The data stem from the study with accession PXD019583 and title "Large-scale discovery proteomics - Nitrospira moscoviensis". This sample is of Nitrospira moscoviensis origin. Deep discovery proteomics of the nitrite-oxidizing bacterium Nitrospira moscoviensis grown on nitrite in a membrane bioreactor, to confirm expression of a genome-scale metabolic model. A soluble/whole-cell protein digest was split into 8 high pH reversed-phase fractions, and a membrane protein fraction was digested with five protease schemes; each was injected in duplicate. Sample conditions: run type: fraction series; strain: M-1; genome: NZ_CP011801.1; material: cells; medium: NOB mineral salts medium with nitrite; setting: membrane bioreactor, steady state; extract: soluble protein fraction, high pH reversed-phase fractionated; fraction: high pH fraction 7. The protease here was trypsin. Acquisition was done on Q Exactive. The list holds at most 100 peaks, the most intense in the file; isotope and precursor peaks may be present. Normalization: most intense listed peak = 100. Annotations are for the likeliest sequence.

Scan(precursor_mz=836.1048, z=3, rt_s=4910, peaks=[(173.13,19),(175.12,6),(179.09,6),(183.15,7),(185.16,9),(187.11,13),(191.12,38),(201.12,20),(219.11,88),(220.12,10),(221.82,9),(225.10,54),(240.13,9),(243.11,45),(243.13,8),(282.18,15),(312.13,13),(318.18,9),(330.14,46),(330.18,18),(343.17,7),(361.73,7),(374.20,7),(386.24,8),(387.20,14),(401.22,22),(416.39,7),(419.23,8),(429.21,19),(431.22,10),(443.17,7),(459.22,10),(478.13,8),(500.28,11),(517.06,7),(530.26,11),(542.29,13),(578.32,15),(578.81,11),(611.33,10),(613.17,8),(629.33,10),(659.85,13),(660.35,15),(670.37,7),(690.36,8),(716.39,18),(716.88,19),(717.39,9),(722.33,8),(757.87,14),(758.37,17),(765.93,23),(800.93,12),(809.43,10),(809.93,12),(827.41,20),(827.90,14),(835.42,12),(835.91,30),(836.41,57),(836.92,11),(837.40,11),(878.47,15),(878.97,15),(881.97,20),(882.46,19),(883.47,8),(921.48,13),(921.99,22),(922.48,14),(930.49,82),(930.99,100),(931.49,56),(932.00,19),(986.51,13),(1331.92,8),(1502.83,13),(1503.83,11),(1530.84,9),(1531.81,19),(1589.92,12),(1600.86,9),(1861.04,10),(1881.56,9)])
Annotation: y(2) +HS at 243.11, y(3) +S at 330.14, y(4) +V at 429.21, y(5) +L at 542.29, y(17)++ at 881.97, y(18)++ +P at 930.49, b(2) +FA at 219.11, b(3) +V at 318.18, y(2)-H2O at 225.10, y(3)-H2O at 312.13, y(18)-H2O++ at 921.48, y(19)-NH3++ at 986.51, b(4)-H2O at 387.20, b(6)-H2O at 629.33, b(13)-H2O++ at 659.85, a(2) at 191.12, int. SL-CO at 173.13, int. VS at 187.11, int. SL at 201.12, int. PLY at 374.20, int. GPLY at 431.22, b(2) M+1 at 220.12, b(13)-H2O++ M+1 at 660.35, y(17)++ M+1 at 882.46, y(18)-H2O++ M+1 at 921.99, y(18)++ M+1 at 930.99, y(18)++ M+2 at 931.49, y(18)++ M+3 at 932.00
Assignment: FAVSLEPPGGRPQPTGPLYLVSHS
Conf.: 90%
Modifications: none
Calculated monoisotopic mass: 2505.3016 Da
Mass error: -3.6 ppm
Share of listed intensity explained: 53%
Bonds covered: 8 of 23
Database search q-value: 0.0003
Protein match: Regulator of SigK (NITMOv2_2458, A0A0K2GD38)
Stretches of unproven order: F1-A2, S4-E6, P8-Y19, H23-S24